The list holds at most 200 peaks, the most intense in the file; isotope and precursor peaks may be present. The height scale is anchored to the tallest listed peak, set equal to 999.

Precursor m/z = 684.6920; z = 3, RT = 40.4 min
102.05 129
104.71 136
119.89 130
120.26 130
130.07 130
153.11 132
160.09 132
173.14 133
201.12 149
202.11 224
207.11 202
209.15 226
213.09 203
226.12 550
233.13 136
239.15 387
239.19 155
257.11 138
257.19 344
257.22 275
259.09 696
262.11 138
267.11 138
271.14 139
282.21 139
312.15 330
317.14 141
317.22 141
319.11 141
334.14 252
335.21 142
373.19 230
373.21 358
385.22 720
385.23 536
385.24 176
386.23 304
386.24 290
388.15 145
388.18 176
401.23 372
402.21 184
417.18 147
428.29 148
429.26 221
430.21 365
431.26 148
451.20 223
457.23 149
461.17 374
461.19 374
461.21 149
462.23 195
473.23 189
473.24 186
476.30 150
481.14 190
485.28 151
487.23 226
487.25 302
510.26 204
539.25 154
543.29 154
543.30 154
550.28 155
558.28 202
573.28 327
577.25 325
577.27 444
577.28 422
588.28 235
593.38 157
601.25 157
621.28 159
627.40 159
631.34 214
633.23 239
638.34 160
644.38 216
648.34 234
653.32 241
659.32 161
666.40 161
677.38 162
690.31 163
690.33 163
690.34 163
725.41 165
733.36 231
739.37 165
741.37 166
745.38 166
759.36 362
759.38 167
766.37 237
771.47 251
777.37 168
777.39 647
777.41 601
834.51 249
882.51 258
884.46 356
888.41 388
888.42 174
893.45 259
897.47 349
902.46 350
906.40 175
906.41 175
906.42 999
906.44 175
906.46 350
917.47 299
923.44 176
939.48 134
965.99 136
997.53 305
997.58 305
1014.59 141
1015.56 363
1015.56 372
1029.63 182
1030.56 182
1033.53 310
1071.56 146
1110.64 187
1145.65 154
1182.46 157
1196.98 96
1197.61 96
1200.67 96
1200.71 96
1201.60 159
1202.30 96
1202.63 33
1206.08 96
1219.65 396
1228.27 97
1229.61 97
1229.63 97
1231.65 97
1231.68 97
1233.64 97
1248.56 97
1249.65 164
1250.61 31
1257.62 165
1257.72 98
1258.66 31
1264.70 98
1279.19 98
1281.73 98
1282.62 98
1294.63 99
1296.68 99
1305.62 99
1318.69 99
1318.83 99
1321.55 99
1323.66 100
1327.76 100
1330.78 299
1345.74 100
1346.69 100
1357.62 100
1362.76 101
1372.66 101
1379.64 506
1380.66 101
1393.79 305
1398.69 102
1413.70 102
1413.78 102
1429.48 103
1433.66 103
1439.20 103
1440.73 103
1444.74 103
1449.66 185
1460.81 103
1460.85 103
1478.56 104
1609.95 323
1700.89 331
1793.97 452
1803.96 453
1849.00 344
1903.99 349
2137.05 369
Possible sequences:
1. EEFLSKVSILESLDKWE	0.99
Mods: none | Monoisotopic mass: 2051.0463 Da | Precursor mass error: +3.8 ppm | Explained intensity: 20% | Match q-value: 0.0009 | Protein: cAMP-dependent protein kinase type I-alpha regulatory subunit (PRKAR1A, P10644) | Position in protein: 247-263 | Stretches of unproven order: F3-K6, S8-I9, W16-E17
Ion assignments: 259.09 = b2, 334.14 = y2, 388.15 = b3-H2O, 428.29 = internal LSKV, 462.23 = y3, 510.26 = y8 2+, 543.29 = internal LDKW, 558.28 = y9-NH3 2+, 577.27 = y4, 588.28 = b5-H2O, 638.34 = b11 2+, 690.34 = y5, 759.36 = y6-H2O, 777.37 = y6, 888.41 = y7-H2O, 897.47 = y15 2+, 902.46 = b8-H2O, 906.42 = y7, 1015.56 = b9-H2O, 1033.53 = b9, 1201.60 = y10-H2O, 1219.65 = y10, 1257.62 = b11-H2O, 1258.66 = b11-NH3, 1318.69 = y11, 1362.76 = b12, 1700.89 = b15-H2O, 1793.97 = y15

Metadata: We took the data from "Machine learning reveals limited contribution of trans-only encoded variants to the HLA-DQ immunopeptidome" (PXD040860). Biological source: Homo sapiens. The sample: run type: fraction series; strain: IHW09013; material: HLA-homozygous B lymphoblastoid cells; medium: RPMI with 15% fetal bovine serum and sodium pyruvate; extract: HLA-DQ-bound peptides (SPVL3 antibody affinity eluate); fraction: RP-HPLC fraction 26. Undigested sample; no protease applied. The experiment used TripleTOF 5600 as its mass spectrometer.